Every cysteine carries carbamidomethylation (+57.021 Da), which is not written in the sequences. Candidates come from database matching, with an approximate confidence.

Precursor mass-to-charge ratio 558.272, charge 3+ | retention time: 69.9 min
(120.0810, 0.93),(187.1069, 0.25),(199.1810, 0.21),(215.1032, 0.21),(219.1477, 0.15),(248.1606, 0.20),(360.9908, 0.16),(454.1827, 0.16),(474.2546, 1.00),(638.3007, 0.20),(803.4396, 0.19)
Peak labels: 248.1606 -> y2, 474.2546 -> y4, 454.1827 -> b5, 638.3007 -> b7, 187.1069 -> VD-CO internal, 215.1032 -> VD internal, 120.0810 -> immonium F
Top candidate: GHGAMIAAEFVDPETK (prob. 0.90)
Mods: none; Elemental formula: C73H113N19O24S; Monoisotopic mass: 1671.7927 Da; Intensity explained: 81%; Backbone bonds with an ion: 4 of 15; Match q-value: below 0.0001; Measured neutral mass: 1671.794 Da; Order not fixed by the main ion series: G1-M5, I6-A7, A8-D12, P13-E14, T15-K16

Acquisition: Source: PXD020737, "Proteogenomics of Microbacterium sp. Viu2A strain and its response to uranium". Material from Microbacterium sp. was analysed. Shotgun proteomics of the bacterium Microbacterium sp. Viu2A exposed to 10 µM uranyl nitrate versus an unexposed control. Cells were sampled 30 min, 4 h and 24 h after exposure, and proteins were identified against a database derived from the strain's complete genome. Recorded for this sample: strain: Viu2A. The sample was digested using trypsin. Instrument of acquisition: Q Exactive HF.